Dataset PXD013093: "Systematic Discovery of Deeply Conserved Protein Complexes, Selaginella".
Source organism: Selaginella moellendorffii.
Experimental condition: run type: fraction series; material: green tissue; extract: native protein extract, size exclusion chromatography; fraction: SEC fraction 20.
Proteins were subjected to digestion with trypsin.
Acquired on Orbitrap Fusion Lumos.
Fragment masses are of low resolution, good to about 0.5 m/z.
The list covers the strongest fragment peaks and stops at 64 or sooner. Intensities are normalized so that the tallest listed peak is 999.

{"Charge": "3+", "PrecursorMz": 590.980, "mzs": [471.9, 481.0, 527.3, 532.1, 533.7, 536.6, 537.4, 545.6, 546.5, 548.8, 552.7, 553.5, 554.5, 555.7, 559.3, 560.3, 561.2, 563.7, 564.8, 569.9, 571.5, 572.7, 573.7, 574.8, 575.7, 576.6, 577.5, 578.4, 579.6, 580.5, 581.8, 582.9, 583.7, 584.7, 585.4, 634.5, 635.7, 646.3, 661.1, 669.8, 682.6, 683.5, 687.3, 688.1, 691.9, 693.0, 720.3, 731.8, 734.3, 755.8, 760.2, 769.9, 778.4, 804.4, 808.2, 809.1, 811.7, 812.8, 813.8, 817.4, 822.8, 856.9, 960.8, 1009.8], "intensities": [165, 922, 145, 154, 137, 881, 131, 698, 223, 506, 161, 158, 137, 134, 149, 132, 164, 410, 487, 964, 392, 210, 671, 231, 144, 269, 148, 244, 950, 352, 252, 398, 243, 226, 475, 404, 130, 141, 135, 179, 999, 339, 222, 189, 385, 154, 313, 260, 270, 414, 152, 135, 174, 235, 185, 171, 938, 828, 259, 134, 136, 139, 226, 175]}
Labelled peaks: 634.5 is y6+, 960.8 is y9+ +PTK, 481.0 is y9++, 545.6 is y10++ +E, 808.2 is y15++, 682.6 is b6+, 811.7 is b7+ +E, 1009.8 is b9+ +PT, 669.8 is b12++ +KAE, 734.3 is b13++ +E, 769.9 is b14++ +A, 585.4 is precursor-H2O+++, 635.7 is y6+ 13C, 683.5 is b6+ 13C
Match: RPVVTEEPTKAEEASK
ID confidence: 99%
Also possible: none found
Molecular formula: C75H127N21O28 | Theoretical neutral mass: 1769.9159 Da | Matched intensity: 30% | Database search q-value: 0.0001 | Species: Selaginella moellendorffii